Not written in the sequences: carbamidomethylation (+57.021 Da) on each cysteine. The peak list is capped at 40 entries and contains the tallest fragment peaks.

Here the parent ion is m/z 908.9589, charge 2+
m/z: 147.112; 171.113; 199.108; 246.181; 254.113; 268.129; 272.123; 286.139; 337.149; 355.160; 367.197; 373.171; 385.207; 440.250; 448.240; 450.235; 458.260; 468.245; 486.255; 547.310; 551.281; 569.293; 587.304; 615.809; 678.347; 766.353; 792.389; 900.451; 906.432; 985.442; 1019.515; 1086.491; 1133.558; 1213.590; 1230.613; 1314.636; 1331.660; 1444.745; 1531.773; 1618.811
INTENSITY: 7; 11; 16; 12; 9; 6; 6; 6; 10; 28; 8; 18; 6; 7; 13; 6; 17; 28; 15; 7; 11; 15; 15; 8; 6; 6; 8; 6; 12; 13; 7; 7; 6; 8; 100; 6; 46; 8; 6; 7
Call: TPSSITPNLNNMVSDVK
Assignment confidence: high, 99%
Modifications: none
Formula: C76H129N21O28S
Monoisotopic mass: 1815.9037 Da
Precursor mass error: -0.2 ppm
Matched intensity: 88%
Protein match: Uncharacterized protein (PBR_1732, D8DW11)
Protein's organism: Segatella baroniae
Annotation:
m/z 147.112: y1
m/z 246.181: y2
m/z 448.240: y4
m/z 547.310: y5
m/z 678.347: y6
m/z 792.389: y7
m/z 906.432: y8
m/z 1019.515: y9
m/z 1133.558: y10
m/z 1230.613: y11
m/z 615.809: y11++
m/z 1331.660: y12
m/z 1444.745: y13
m/z 1531.773: y14
m/z 1618.811: y15
m/z 199.108: b2
m/z 286.139: b3
m/z 373.171: b4
m/z 486.255: b5
m/z 587.304: b6
m/z 1213.590: y11-NH3
m/z 1314.636: y12-NH3
m/z 268.129: b3-H2O
m/z 355.160: b4-H2O
m/z 468.245: b5-H2O
m/z 569.293: b6-H2O
m/z 171.113: a2
m/z 458.260: a5
m/z 900.451: precursor-NH3++
m/z 254.113: int PSS-H2O
m/z 272.123: int PSS
m/z 385.207: int PSSI

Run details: Species of origin: Segatella baroniae B14. Recorded for this sample: strain: B14; material: cells; medium: M2-B. The protease used was trypsin. MS2 spectra: HCD, acquired on Q Exactive HF.